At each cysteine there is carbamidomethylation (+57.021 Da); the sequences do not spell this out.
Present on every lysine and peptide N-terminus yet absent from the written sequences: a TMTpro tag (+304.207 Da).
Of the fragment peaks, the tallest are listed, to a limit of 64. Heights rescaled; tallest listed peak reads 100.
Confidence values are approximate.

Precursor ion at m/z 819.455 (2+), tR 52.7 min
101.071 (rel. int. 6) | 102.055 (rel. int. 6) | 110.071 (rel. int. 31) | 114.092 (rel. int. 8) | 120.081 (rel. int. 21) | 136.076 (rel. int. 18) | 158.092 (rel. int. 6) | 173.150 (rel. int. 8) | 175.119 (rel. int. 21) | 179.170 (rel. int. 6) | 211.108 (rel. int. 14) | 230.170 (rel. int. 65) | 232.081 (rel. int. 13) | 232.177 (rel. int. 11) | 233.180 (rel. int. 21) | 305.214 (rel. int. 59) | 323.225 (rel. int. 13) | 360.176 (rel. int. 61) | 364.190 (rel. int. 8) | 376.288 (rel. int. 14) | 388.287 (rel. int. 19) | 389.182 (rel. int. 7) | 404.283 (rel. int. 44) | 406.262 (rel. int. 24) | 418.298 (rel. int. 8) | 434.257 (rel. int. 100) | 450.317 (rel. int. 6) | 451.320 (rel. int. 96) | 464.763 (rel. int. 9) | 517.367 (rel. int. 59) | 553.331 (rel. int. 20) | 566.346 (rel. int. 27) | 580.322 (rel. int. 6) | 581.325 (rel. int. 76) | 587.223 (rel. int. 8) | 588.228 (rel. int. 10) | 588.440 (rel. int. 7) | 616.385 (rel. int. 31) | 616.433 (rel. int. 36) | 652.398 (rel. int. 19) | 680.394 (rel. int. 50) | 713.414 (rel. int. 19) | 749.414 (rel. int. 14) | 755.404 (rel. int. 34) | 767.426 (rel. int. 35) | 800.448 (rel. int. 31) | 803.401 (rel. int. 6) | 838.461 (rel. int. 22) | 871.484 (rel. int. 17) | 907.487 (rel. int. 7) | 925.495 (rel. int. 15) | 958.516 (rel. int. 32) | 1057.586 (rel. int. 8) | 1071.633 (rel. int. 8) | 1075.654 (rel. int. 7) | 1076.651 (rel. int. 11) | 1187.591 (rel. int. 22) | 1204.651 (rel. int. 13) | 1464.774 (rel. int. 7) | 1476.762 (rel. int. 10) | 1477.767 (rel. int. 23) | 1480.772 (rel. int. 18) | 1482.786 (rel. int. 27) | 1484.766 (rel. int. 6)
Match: EFVSASFDK
Chance of being right: 99%
Other possibilities: none
Share of listed intensity explained: 50%
Protein: DDB1- and CUL4-associated factor 13 (DCAF13, Q9NV06)
Location: 296-304
Protein's organism: Homo sapiens
Residues whose order the peaks leave open: none
Fragment annotation:
y1	451.32
y2	566.35
y3	713.41
y4	800.45
y5	871.48
y6	958.52
y7	1057.59
y8	1204.65
b1	434.26
b2	581.33
b3	680.39
b4	767.43
b5	838.46
b6	925.50
b8	1187.59
b4-H2O	749.41
b6-H2O	907.49
a1	406.26
a2	553.33
a3	652.40
E immonium	102.06
F immonium	120.08
intact tag	305.21

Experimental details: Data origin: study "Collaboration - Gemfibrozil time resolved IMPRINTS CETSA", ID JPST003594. Taxon: Homo sapiens. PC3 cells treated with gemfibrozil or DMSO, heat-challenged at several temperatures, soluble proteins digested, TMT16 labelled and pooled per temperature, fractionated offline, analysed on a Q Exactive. Experimental condition: strain: PC3; fraction: 12. The digestion used trypsin. The measurements used Q Exactive as the mass spectrometer and HCD for fragmentation.